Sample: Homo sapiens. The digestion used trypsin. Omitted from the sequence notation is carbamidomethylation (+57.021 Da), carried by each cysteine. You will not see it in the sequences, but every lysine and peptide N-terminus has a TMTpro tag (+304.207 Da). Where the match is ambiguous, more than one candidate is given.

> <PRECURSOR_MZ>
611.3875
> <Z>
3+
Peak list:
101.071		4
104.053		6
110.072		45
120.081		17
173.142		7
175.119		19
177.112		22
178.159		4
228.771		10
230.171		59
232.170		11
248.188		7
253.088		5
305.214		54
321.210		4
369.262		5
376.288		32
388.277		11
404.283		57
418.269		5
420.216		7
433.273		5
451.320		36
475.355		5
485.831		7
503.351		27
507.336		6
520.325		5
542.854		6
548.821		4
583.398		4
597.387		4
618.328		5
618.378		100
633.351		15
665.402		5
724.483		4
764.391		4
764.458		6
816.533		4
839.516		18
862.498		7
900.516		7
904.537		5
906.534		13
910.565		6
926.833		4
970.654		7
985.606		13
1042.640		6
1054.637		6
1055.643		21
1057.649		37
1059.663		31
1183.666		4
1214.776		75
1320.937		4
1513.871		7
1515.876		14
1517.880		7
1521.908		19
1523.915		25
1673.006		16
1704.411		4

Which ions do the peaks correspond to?
618.378	b3
1214.776	y5
404.283	b1
305.214	intact tag
451.320	y1
376.288	a1
503.351	b2
120.081	Imm-F
485.831	y3^2
970.654	y3
862.498	b5
764.458	internal PFSK
665.402	y6^2
475.355	a2

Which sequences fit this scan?
VVDPFSKK - confident

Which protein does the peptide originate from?
Small ribosomal subunit protein eS1 (RPS3A, P61247), residues 21 to 28.

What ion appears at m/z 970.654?
The ion y3 gives the peak at m/z 970.654; it corresponds to the last 3 residues (SKK), charge 1+.

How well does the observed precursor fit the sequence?
The calculated m/z comes out at 611.3869, for an error of +1.0 ppm.